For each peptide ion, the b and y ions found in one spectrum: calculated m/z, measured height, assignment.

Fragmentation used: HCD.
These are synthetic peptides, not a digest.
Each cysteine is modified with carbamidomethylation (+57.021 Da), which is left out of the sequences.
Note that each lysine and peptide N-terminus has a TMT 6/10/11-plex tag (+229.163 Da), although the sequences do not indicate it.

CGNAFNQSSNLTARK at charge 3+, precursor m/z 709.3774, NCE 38
302.2106 12 y3++
352.7345 9 y4++
376.2757 69 y1+
390.2009 50 b1+
409.2765 9 y5++
447.2223 19 b2+
466.2979 6 y6++
509.8140 6 y7++
532.3768 3 y2+
553.3300 6 y8++
561.2653 56 b3+
603.4139 6 y3+
617.3593 9 y9++
632.3024 100 b4+
674.3807 9 y10++
747.9149 16 y11++
779.3708 50 b5+
783.4335 9 y12++
817.5457 3 y5+
840.4550 6 y13++
868.9657 19 y14++
893.4137 31 b6+
931.5886 6 y6+
1018.6207 9 y7+
1021.4723 9 b7+
1105.6527 16 y8+
1233.7113 3 y9+
1347.7542 6 y10+
1494.8226 3 y11+

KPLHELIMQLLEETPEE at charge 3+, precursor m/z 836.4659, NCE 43
148.0604 2 y1+
277.1030 5 y2+
294.2177 2 b1++
374.1558 30 y3+
399.2861 4 b3++
467.8156 22 b4++
475.2035 2 y4+
532.3369 97 b5++
587.4281 19 b1+
588.8789 100 b6++
645.4209 59 b7++
710.9412 21 b8++
774.9705 18 b9++
797.5649 3 b3+
831.5125 2 b10++
934.6238 2 b4+
1063.6664 3 b5+
1176.7505 2 b6+
1289.8346 1 b7+

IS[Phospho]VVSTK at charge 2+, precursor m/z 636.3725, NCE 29
343.2543 78 b1+
376.2757 30 y1+
477.3234 27 y2+
510.2526 39 b2+
564.3555 77 y3+
609.3210 17 b3+
663.4238 100 y4+
708.3895 39 b4+
762.4922 80 y5+
929.4906 12 y6+